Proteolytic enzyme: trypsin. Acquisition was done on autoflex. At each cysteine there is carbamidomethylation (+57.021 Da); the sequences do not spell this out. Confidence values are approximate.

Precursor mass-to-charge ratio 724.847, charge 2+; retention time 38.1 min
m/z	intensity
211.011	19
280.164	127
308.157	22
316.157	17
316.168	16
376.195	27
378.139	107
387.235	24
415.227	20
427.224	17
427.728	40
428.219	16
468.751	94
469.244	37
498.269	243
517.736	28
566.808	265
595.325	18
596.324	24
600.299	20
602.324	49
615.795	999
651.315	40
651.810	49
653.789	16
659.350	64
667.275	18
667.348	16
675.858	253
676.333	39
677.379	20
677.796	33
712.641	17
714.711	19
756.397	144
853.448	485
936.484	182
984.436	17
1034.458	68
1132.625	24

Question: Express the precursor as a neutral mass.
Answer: With 1.00728 as the proton mass, (m/z − 1.00728) × 2 = 1447.679 Da.

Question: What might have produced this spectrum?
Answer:
- FAPVT[Phospho]PPPSVGGSR (confidence 0.99)

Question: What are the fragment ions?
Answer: {"b(3)": 316.17, "y(4)": 376.20, "internal PVT[Phospho]": 378.14, "a(4)": 387.24, "b(4)": 415.23, "y(9)++": 427.22, "y(10)-H3PO4++": 468.75, "b(5)-H3PO4": 498.27, "y(10)++": 517.74, "y(12)-H3PO4++": 566.81, "b(6)-H3PO4": 595.33, "y(13)-H3PO4++": 602.32, "y(12)++": 615.80, "y(13)++": 651.32, "y(7)": 659.35, "parent-H3PO4++": 675.86, "y(8)": 756.40, "y(9)": 853.45, "y(10)-H3PO4": 936.48, "y(10)": 1034.46, "y(12)-H3PO4": 1132.63}

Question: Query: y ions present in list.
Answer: y4, y7, y8, y9, y10, y12 and y13.